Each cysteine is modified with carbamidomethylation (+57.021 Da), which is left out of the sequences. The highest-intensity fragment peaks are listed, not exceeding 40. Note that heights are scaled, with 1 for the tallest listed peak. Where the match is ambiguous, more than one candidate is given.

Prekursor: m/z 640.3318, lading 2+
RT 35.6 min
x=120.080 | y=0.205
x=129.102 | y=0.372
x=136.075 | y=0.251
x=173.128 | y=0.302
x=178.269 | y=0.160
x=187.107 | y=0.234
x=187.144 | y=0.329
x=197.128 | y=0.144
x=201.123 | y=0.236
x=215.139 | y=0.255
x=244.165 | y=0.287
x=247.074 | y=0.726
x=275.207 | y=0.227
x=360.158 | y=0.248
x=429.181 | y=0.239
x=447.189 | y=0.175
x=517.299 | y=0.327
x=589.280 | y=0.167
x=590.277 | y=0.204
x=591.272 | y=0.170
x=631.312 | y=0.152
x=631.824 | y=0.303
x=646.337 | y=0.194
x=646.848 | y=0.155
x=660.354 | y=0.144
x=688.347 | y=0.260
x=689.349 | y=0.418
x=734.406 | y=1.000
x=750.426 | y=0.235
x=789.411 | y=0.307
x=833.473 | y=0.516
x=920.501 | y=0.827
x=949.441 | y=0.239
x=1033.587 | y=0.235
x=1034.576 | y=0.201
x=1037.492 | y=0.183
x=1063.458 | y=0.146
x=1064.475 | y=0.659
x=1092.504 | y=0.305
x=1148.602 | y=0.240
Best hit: MDLSVGSLSDKK
How sure: confident, 99%
Modified residues: none; Calculated mass: 1278.6490 Da; Mass error: +0.1 ppm; Bonds covered: 6 of 11; From protein: Trinucleotide repeat-containing gene 6B protein (TNRC6B, Q9UPQ9); Position in protein: 1083-1094; Species: Homo sapiens; Precursor neutral mass: 1278.649 Da; Residues the ladder does not order: G6-D10
What each peak is: 734.406 [y7] | 920.501 [y9] | 247.074 [b2] | 833.473 [y8] | 129.102 [y1-H2O] | 517.299 [y10^2+] | 631.824 [prec-NH3^2+] | 173.128 [internal LS-CO] | 360.158 [b3] | 1148.602 [y11] | 429.181 [b4-H2O] | 201.123 [internal LS] | 1033.587 [y10] | 187.107 [internal SV] | 275.207 [y2] | 447.189 [b4] | 660.354 [y6-NH3]

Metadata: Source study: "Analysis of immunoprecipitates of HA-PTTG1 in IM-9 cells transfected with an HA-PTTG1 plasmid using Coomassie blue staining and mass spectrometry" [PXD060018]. The sample was prepared from Homo sapiens. Sample details: strain: IM-9; material: cells; genotype: overexpression of HA-PTTG1; treatment: anti-HA immunoprecipitation (bait HA-PTTG1); extract: anti-HA agarose immunoprecipitate, SDS-PAGE gel bands. Proteolysis was carried out with trypsin. Note that the data were acquired on LTQ Orbitrap with HCD fragmentation.